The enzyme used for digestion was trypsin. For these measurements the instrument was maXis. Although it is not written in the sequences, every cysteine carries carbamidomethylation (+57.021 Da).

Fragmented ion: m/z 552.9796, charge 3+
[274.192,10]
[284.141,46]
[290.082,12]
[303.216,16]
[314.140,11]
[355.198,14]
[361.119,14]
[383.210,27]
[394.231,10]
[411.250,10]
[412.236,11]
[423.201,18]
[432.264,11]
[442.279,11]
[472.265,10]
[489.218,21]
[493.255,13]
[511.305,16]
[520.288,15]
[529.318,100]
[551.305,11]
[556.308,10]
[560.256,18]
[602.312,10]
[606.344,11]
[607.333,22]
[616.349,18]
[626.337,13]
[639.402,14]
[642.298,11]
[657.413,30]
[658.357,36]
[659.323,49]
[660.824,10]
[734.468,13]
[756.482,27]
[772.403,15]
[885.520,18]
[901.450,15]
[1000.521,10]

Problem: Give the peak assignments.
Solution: {"y3 +WVK": 432.264, "y4 +P": 529.318, "y5 +K": 657.413, "y6 +V": 756.482, "y7 +E": 885.520, "b4": 489.218, "b6 +LG": 659.323, "b7 +L": 772.403, "b8 +E": 901.450, "b9 +V": 1000.521, "y4-H2O": 511.305, "b6-NH3": 642.298, "internal PW": 284.141, "internal CE": 290.082, "internal ACE": 361.119, "internal PWV": 383.210, "internal KPW": 412.236}

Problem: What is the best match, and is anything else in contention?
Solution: KACELGLEVKPWVK
Estimated confidence: 99%

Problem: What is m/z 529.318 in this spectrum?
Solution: mz=529.318; ion=y4; description=the last 4 residues (PWVK), charge 1+

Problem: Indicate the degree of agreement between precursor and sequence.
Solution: By calculation the m/z is 552.9762, which means an error of +6.1 ppm.

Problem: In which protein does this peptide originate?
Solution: Aconitate hydratase (LOC123403956, A0A8I6Z530), residues 543 to 556 (not unique: other genes encoding it, 1).